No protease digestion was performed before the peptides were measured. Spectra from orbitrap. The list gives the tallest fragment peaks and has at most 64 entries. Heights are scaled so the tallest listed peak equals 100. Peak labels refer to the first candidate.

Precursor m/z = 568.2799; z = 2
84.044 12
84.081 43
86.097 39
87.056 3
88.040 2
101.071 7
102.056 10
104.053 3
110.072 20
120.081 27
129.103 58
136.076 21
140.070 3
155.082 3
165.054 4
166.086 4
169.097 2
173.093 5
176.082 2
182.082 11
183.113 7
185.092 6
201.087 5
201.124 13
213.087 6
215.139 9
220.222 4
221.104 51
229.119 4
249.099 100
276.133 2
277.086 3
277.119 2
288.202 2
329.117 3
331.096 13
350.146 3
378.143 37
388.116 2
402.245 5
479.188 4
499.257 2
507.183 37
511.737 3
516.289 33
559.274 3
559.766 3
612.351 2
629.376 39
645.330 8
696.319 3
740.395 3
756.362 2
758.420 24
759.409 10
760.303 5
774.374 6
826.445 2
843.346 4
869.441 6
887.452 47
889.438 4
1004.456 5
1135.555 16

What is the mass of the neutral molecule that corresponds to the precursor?
In daltons, 1134.545, from (m/z − 1.00728) × 2.

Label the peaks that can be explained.
y2 = 288.202, y3 = 402.245, y4 = 516.289, y5 = 629.376, y6 = 758.420, y7 = 887.452, b2 = 249.099, b3 = 378.143, b4 = 507.183, b8 = 1004.456, y4-NH3 = 499.257, y5-NH3 = 612.351, y6-H2O = 740.395, y7-H2O = 869.441, a1 = 84.044, a2 = 221.104, a3 = 350.146, a4 = 479.188, parent-H2O²⁺ = 559.274, parent-NH3²⁺ = 559.766, parent = 1135.555, imm. L/I = 86.097, imm. N = 87.056, imm. Q = 101.071, imm. E = 102.056, imm. H = 110.072

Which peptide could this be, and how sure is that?
[Gln->pyro-Glu]-QHEELNNRI
Confidence in the match: near certain

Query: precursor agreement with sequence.
Computed m/z 568.2782, giving +3.0 ppm error.

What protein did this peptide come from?
Early endosome antigen 1 (EEA1, Q15075), residues 826 to 834.

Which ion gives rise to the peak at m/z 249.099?
Identity of m/z 249.099: b2 - the first 2 residues (QH), charge 1+.

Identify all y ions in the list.
y2, y3, y4, y5, y6 and y7.